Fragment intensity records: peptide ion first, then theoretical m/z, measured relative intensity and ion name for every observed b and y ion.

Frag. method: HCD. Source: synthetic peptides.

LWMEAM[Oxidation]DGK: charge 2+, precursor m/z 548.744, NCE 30
147.113   14 "y1"
204.134   8 "y2"
300.171   44 "b2"
319.161   6 "y3"
399.162   1 "y7++"
466.197   5 "y4"
492.202   5 "y8++"
537.234   13 "y5"
631.291   5 "b5"
666.276   27 "y6"
797.317   100 "y7"
983.396   11 "y8"

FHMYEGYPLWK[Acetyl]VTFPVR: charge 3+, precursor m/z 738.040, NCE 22
175.119   5 "y1"
371.240   46 "y3"
444.769   9 "y7++"
464.687   7 "b7++"
513.213   24 "b8++"
518.309   54 "y4"
537.808   52 "y8++"
619.356   89 "y5"
642.877   49 "y10++"
662.795   6 "b10++"
718.425   100 "y6"
747.847   81 "b11++"
797.382   35 "b12++"
847.905   19 "b13++"
888.530   59 "y7"
928.366   79 "b7"
1074.609   42 "y8"
1138.503   58 "b9"
1324.582   24 "b10"

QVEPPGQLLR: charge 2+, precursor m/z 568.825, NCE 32
175.119   6 "y1"
228.134   16 "b2"
288.203   3 "y2"
342.214   18 "y6++"
357.177   9 "b3"
390.740   87 "y7++"
401.287   5 "y3"
529.346   2 "y4"
586.367   8 "y5"
683.420   36 "y6"
780.473   100 "y7"
909.515   35 "y8"
1008.584   2 "y9"